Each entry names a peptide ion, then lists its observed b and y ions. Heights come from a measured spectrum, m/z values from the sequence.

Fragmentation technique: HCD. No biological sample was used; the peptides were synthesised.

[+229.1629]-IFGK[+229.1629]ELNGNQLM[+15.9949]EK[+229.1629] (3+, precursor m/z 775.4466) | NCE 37
343.2543	74	b1
376.2757	100	y1
452.8047	12	b4++
490.3227	24	b2
505.3183	52	y2
517.3259	62	b5++
547.3442	7	b3
573.8680	34	b6++
630.8895	56	b7++
652.3537	16	y3
659.4002	16	b8++
716.4216	57	b9++
765.4378	20	y4
780.4509	97	b10++
836.9930	34	b11++
910.5107	10	b12++
975.0320	11	b13++
991.5427	20	y13++
1033.6447	15	b5
1064.5608	8	y7
1260.7716	9	b7
1431.8361	6	b9
1559.8947	7	b10
1949.0566	9	b13

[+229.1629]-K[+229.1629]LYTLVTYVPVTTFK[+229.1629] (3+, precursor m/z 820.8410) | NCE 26
376.2757	4	y1
432.2914	1	b3++
461.2840	25	y6++
482.8152	2	b4++
510.8182	4	y7++
523.3442	5	y2
539.3572	8	b5++
588.8915	20	b6++
624.3918	6	y3
639.4153	34	b7++
720.9470	52	b8++
725.4395	12	y4
770.4812	100	b9++
824.5079	3	y5
868.5417	3	b11++
921.5607	70	y6
1020.6291	4	y7
1176.7756	1	b6
1183.6924	2	y8
1284.7401	2	y9
1539.9551	2	b9

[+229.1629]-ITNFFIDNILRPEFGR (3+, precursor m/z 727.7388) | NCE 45
175.1190	50	y1
232.1404	2	y2
343.2543	29	b1
379.2088	10	y3
381.2063	14	y6++
437.7483	3	y7++
444.3019	20	b2
508.2514	2	y4
551.3118	2	y9++
558.3448	94	b3
605.3042	26	y5
665.3673	1	y11++
705.4133	100	b4
761.4053	18	y6
852.4817	46	b5
874.4894	3	y7
965.5658	6	b6
1080.5928	22	b7
1101.6163	1	y9
1194.6356	9	b8

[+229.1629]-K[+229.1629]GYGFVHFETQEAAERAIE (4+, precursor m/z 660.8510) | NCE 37
148.0604	4	y1
294.2177	2	b1++
404.2601	2	b3++
416.5815	19	b7+++
432.7708	11	b4++
465.6044	5	b8+++
488.2827	6	y4
506.3050	61	b5++
508.6186	11	b9+++
555.8392	100	b6++
584.9873	2	b11+++
587.4281	1	b1
617.3253	3	y5
624.3687	29	b7++
628.0015	1	b12+++
688.3624	8	y6
697.9029	2	b8++
759.3995	17	y7
762.4242	3	b9++
770.4075	1	b16+++
864.5344	1	b4
888.4421	12	y8
1011.6028	5	b5
1016.5007	5	y9
1110.6711	5	b6
1117.5483	7	y10
1246.5909	4	y11
1393.6594	1	y12

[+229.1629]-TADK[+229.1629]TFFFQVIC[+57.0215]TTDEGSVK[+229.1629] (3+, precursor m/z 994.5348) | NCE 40
331.2179	9	b1
376.2757	57	y1
402.2550	4	b2
437.7736	4	b4++
475.3441	16	y2
488.2974	12	b5++
517.2819	31	b3
561.8316	33	b6++
619.3976	33	y4
635.3658	50	b7++
708.9000	51	b8++
748.4402	27	y5
772.9293	100	b9++
822.4635	20	b10++
863.4672	17	y6
874.5399	6	b4
879.0056	6	b11++
964.5148	16	y7
975.5875	6	b5
1065.5625	15	y8
1122.6559	8	b6
1225.5931	20	y9
1269.7244	8	b7
1338.6772	9	y10
1416.7927	6	b8
1437.7456	4	y11
1544.8513	5	b9

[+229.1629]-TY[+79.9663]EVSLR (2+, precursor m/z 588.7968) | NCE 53
175.1190	100	y1
288.2030	14	y2
331.2179	34	b1
375.2350	14	y3
474.3035	14	y4
574.2476	24	b2
603.3461	3	y5
703.2902	30	b3
802.3586	4	b4

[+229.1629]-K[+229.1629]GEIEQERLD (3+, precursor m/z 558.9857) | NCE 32
134.0448	7	y1
247.1288	16	y2
294.2177	18	b1++
322.7284	11	b2++
387.2497	100	b3++
403.2299	34	y3
443.7917	39	b4++
508.3130	95	b5++
532.2725	9	y4
572.3423	70	b6++
636.8636	84	b7++
660.3311	27	y5
789.3737	20	y6
902.4578	20	y7
1088.5219	14	y9

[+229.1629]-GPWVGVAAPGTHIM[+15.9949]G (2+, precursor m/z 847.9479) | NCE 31
223.0747	4	y2
287.1917	10	b1
336.1588	7	y3
473.2177	20	y4
570.3237	10	b3
669.3922	25	b4
680.3722	86	b12++
726.4136	23	b5
728.3396	31	y7
736.9142	39	b13++
810.4319	21	b14++
825.4821	27	b6
896.5192	47	b7
967.5563	100	b8
1026.5037	6	y11
1121.6305	7	b10
1222.6782	30	b11
1359.7371	6	b12

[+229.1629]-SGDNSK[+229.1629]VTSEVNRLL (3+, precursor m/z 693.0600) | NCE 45
132.1019	6	y1
245.1860	8	y2
317.2022	29	b1
374.2237	11	b2
401.2871	11	y3
489.2506	100	b3
515.3300	9	y4
524.2954	65	b6++
573.8296	30	b7++
603.2936	26	b4
614.3984	29	y5
624.3535	22	b8++
667.8694	18	b9++
690.3256	17	b5
732.3907	48	b10++
737.9432	4	y11++
743.4410	8	y6
781.9249	6	b11++
794.9647	10	y12++
830.4730	20	y7
838.9464	10	b12++
931.5208	28	y8
1030.5891	17	y9

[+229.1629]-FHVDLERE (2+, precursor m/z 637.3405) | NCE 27
304.1616	27	y2
377.2386	22	b1
421.2421	7	b5++
449.2249	3	y7++
485.7634	5	b6++
514.2975	10	b2
546.2882	100	y4
563.8140	32	b7++
613.3660	8	b3
661.3151	10	y5
728.3929	86	b4
760.3835	10	y6
841.4769	5	b5
897.4424	23	y7
970.5195	16	b6

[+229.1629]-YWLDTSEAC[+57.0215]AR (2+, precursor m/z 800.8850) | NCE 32
175.1190	30	y1
246.1561	8	y2
393.2336	69	b1
406.1867	5	y3
477.2238	37	y4
579.3129	34	b2
606.2664	5	y5
692.3969	21	b3
794.3461	100	y7
807.4238	75	b4
908.4716	13	b5
909.3730	29	y8
995.5035	13	b6
1022.4572	33	y9
1124.5461	23	b7
1195.5833	19	b8
1208.5365	64	y10
1355.6139	11	b9